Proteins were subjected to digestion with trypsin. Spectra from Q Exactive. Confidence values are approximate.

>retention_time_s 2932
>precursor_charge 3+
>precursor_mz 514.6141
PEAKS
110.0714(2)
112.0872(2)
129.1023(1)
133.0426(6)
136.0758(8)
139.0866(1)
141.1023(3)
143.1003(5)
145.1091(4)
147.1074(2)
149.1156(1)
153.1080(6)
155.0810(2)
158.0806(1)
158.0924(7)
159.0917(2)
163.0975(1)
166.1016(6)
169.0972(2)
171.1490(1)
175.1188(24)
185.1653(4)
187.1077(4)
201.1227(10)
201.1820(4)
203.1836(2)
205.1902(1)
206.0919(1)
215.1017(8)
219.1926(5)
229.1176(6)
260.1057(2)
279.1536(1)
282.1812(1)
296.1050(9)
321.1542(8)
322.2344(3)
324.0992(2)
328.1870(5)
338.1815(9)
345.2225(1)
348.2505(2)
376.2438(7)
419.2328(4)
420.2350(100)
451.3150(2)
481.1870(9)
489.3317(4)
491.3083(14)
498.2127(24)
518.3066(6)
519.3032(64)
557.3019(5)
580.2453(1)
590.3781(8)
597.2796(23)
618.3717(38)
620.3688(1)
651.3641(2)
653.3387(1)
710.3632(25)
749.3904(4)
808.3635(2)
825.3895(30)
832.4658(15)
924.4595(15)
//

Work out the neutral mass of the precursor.
Using (m/z − 1.00728) × 3, the mass is 1540.820 Da.

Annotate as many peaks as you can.
175.12 -> y1; 338.18 -> y2; 498.21 -> y3; 597.28 -> y4; 710.36 -> y5; 825.39 -> y6; 924.46 -> y7; 420.24 -> b1; 519.30 -> b2; 618.37 -> b3; 832.47 -> b5; 158.09 -> y1-17; 321.15 -> y2-17; 481.19 -> y3-17; 580.25 -> y4-17; 808.36 -> y6-17; 491.31 -> a2; 590.38 -> a3; 187.11 -> internal VD-28; 201.12 -> internal DL-28; 215.10 -> internal VD; 229.12 -> internal DL; 260.11 -> internal VC[+57.0215]; 296.11 -> internal C[+57.0215]Y-28; 324.10 -> internal C[+57.0215]Y; 328.19 -> internal VDL; 112.09 -> immonium R-17; 133.04 -> immonium C(cam); 136.08 -> immonium Y

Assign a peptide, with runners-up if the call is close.
[+304.2054]-DVVVDLVC[+57.0215]YR
Match confidence: 0.99

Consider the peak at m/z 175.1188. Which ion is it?
The ion y1 gives the peak at m/z 175.1188; it corresponds to the last residue (R), charge 1+.